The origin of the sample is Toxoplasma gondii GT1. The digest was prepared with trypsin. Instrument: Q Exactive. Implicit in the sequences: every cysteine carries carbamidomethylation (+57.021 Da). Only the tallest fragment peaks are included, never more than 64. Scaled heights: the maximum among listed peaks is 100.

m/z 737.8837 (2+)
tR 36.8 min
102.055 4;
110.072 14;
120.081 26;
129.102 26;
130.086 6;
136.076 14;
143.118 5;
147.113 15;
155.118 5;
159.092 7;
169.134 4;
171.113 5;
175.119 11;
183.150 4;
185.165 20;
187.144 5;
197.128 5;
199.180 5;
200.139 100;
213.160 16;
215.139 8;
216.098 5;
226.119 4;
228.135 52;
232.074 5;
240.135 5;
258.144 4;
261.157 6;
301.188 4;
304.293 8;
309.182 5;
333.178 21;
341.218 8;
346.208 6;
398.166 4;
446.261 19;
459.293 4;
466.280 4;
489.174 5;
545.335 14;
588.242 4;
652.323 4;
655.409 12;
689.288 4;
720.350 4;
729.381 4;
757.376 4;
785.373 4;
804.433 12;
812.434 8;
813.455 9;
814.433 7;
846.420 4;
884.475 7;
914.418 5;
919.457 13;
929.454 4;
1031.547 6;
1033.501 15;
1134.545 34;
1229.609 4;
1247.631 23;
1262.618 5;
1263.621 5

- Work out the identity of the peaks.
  {"120.081": "Imm-F", "129.102": "y1-H2O", "130.086": "y1-NH3", "147.113": "y1", "185.165": "a2", "213.160": "b2", "258.144": "y2-NH3", "346.208": "y3", "459.293": "y4", "655.409": "y6", "729.381": "parent-NH3²⁺", "884.475": "y8", "1031.547": "y9", "1262.618": "y11", "1263.621": "y11 isotope"}

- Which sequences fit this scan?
  1) VIACFNDPVLAQK (probable, 90%)

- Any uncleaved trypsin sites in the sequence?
  Zero.